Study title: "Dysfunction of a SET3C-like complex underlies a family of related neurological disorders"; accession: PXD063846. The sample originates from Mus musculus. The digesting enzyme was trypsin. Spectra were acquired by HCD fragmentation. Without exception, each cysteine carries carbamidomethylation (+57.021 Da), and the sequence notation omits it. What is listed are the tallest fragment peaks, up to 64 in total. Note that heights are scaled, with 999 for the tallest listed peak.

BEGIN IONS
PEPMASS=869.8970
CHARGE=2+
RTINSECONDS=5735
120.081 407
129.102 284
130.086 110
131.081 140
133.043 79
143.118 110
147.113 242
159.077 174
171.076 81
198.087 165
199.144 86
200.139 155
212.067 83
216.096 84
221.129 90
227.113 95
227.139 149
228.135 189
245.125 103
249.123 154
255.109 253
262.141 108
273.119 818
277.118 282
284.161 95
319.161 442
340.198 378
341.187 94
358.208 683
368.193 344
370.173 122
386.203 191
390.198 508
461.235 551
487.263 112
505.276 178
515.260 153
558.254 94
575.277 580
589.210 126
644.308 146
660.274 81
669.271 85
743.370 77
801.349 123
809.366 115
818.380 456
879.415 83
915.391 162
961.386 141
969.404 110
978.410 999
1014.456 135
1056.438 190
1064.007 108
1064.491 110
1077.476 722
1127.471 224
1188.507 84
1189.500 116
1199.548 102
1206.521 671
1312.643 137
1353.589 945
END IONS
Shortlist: not identified
Measured neutral mass: 1737.779 Da